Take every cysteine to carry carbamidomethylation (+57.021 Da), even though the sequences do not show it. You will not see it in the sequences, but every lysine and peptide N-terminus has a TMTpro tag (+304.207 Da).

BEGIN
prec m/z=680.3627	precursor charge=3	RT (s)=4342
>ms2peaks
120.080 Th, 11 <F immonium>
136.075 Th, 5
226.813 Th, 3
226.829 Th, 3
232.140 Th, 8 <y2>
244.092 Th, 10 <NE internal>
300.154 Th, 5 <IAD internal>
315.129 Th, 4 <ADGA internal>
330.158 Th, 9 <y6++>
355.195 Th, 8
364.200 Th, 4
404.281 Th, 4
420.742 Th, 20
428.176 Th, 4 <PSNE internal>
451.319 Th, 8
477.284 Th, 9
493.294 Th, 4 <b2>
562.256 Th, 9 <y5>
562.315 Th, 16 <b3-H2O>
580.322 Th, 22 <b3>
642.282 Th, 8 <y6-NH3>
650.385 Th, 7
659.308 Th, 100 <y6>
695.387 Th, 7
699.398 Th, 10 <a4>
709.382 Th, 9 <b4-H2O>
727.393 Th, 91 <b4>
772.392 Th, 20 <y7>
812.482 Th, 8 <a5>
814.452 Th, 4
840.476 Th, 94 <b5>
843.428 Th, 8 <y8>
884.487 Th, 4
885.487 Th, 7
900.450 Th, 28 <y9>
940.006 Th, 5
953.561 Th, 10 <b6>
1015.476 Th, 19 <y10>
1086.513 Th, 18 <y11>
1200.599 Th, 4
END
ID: STSFLIADGALPSNEGR (0.99)
Monoisotopic mass: 2038.0656 Da
Mass error: +0.3 ppm
Share of listed intensity explained: 83%
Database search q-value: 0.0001
Protein match: Alanine--tRNA ligase (alaS, P61698)
Residues: 294-310
Taxon: Bdellovibrio bacteriovorus
Observed mass: 2038.066 Da

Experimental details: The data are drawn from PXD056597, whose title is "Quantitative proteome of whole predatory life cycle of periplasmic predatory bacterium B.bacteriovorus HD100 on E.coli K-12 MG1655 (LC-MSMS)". Origin (species): Bdellovibrio bacteriovorus HD100. Recorded for this sample: strain: HD100 and K-12 MG1655; material: cell pellet; genotype: wild type; medium: Ca/HEPES buffer. Cleavage enzyme: trypsin. Acquired on Orbitrap Fusion Lumos.